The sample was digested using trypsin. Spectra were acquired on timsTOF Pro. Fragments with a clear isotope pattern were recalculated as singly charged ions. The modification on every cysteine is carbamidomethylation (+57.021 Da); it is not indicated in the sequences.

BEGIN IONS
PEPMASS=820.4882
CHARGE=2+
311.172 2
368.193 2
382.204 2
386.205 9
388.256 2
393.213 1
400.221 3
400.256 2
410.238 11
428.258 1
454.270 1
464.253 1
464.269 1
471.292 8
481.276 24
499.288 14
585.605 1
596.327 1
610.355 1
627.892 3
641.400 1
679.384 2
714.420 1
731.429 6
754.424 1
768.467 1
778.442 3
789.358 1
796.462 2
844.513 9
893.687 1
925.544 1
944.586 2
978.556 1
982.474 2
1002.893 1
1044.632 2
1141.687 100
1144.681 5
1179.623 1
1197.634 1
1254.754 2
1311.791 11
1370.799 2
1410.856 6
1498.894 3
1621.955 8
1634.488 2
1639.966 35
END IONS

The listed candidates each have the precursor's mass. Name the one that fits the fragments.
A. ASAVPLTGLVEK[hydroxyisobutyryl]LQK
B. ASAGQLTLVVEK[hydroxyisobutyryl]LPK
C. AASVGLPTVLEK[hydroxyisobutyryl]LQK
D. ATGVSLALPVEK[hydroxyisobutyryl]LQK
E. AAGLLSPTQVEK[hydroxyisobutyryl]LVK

C. b and y ion matches: 4 for A, 1 for B, 12 for C, 4 for D and 1 for E.

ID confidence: fairly high, 90%
Peak assignments:
b4-H2O	311.172
b5-H2O	368.193
b5	386.205
y3	388.256
a6	471.292
b6-H2O	481.276
b6	499.288
y10++	627.892
b8-H2O	679.384
y5	731.429
a9	768.467
b9-H2O	778.442
b9	796.462
y6	844.513
y8	1044.632
y9	1141.687
y10	1254.754
y11	1311.791
y12	1410.856
precursor	1639.966